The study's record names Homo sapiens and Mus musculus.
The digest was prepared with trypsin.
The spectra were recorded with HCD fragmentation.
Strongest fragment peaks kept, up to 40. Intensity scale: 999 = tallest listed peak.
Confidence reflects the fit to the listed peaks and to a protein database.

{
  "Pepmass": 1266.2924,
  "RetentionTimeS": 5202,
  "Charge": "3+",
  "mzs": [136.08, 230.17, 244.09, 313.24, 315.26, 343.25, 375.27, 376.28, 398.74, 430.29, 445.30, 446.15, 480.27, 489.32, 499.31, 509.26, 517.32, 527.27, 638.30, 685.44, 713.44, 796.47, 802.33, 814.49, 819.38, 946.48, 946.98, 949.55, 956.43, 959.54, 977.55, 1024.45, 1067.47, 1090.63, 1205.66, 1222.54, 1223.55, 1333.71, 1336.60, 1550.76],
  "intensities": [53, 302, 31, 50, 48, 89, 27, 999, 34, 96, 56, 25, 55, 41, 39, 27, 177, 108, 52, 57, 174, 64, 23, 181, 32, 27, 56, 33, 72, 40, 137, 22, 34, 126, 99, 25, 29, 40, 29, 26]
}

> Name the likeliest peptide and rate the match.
{"[TMT6plex]-LSSPVTYIDQTDDNIIIETLNHEHYEC[Trioxidation]K[TMT6plex]": "high, 90%"}

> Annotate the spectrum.
136.08 = immonium Y | 230.17 = whole tag | 244.09 = int DQ | 315.26 = a1 | 343.25 = b1 | 376.28 = y1 | 430.29 = b2 | 446.15 = int TDDN | 489.32 = a3 | 499.31 = b3-H2O | 509.26 = y2-H2O | 517.32 = b3 | 527.27 = y2 | 638.30 = y3-H2O | 685.44 = a5 | 713.44 = b5 | 796.47 = b6-H2O | 814.49 = b6 | 819.38 = y4 | 949.55 = a7 | 956.43 = y5 | 959.54 = b7-H2O | 977.55 = b7 | 1067.47 = y6-H2O | 1090.63 = b8 | 1205.66 = b9 | 1222.54 = y7 | 1223.55 = y7 isotope

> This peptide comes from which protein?
Amine oxidase [flavin-containing] A (Maoa, Q64133, Mus musculus), residues 240 to 267.

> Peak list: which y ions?
y1, y2, y4, y5 and y7.

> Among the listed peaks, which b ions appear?
b1, b2, b3, b5, b6, b7, b8 and b9.